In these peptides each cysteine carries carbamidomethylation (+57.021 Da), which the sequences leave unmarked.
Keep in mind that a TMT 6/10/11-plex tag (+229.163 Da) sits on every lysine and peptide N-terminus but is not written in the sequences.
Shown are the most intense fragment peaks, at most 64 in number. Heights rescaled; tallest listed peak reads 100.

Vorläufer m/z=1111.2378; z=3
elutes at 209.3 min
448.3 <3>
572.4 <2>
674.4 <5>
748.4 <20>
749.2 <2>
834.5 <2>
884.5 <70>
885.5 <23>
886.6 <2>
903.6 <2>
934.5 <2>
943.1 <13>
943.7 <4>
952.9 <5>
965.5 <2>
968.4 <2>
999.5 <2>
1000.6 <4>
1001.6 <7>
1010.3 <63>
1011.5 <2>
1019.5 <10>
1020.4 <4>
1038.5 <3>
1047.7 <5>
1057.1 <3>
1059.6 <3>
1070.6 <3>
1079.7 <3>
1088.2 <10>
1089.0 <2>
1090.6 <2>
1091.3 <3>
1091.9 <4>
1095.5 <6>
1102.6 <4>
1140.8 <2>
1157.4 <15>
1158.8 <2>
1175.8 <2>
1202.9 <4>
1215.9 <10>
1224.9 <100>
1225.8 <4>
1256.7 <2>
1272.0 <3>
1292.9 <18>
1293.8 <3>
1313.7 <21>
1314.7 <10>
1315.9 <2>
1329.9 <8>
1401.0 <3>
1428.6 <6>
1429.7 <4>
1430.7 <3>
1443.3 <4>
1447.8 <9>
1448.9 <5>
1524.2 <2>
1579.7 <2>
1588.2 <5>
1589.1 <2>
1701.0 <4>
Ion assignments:
448.3	y3
674.4	y5
748.4	b5
749.2	b5+i
884.5	y7
885.5	y7+i
943.1	y15^2
999.5	y8
1000.6	y16^2
1010.3	b15^2
1019.5	b8
1020.4	b8+i
1057.1	y17^2
1070.6	y9
1088.2	b17^2
1102.6	b9-H2O
1157.4	y19^2
1215.9	b20-H2O^2
1224.9	b20^2
1256.7	y11
1292.9	y22^2
1313.7	y12
1329.9	b22^2
1401.0	y24^2
1428.6	y13
1447.8	b12
Proposed sequence: TSNTN(deam)GVDTVLDKVDGVSADPIPESWR
Estimated confidence: 0.90
Elemental formula: C138[13C]8H233N35[15N]2O51 | Calculated mass: 3330.6985 Da | Precursor error: -2.1 ppm | Share of listed intensity explained: 77% | Bonds covered: 15 of 26 | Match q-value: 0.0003 | Protein: Long-chain fatty acid transport protein 2 (Slc27a2, P97524) | Taxon: Rattus norvegicus | Precursor neutral mass: 3330.692 Da | Order not fixed by the main ion series: T1-N3, T4-N5, G6-D8, T9-V10, K13-V14, P21-I22, P23-E24, S25-R27

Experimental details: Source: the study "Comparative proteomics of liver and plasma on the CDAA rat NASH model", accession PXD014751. The origin of the sample is Rattus norvegicus. Conditions of this sample: strain: Han Wistar (RjHan:WI); time: 12 weeks on diet; diet: CDAA and CSAA animals mixed in one TMT plex. Digest: trypsin. Spectra were acquired by CID fragmentation; the instrument was Orbitrap Fusion Lumos. Low-resolution MS/MS; allow 0.5 m/z on fragment masses.